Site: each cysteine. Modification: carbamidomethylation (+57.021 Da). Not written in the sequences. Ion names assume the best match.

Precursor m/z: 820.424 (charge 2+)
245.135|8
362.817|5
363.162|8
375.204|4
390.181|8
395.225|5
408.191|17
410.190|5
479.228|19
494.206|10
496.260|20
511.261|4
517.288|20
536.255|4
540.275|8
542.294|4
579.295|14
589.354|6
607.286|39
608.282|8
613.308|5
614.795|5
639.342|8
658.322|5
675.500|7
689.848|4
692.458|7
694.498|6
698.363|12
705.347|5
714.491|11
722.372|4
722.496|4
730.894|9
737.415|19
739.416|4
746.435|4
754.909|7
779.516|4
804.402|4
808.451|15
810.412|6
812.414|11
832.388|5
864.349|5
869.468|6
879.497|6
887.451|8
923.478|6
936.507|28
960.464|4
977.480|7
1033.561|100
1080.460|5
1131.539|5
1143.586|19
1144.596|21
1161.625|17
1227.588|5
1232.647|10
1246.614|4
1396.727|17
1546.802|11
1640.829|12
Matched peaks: y3 +TFK = 395.225 | y7 = 737.415 | y8 +A = 808.451 | y9 +A = 879.497 | y10 +G = 936.507 | y11 +P = 1033.561 | y11²⁺ = 517.288 | y12 +Q = 1161.625 | y13 +A = 1232.647 | y14²⁺ +Y = 698.363 | y15²⁺ +I = 754.909 | b2 +MI = 245.135 | b3 +Y = 408.191 | b4 +A = 479.228 | b5 +Q = 607.286 | b8 +PGA = 832.388 | b10 +AG = 960.464 | y12-H2O = 1143.586 | y12-NH3 = 1144.596 | y14-NH3²⁺ = 689.848 | b3-H2O = 390.181 | b13-H2O = 1227.588 | a5 = 579.295 | a8 = 804.402 | int. YAQ = 363.162
First choice: MIYAQPGAAGSVVTFK (confidence 99%)
Modified residues: none
Formula: C75H118N18O21S
Explained intensity: 61%
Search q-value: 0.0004
Measured neutral mass: 1638.833 Da
Order not shown by the fragments: S11-V13, T14-K16

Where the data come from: The digestion used trypsin. Mass spectrometer: timsTOF Pro.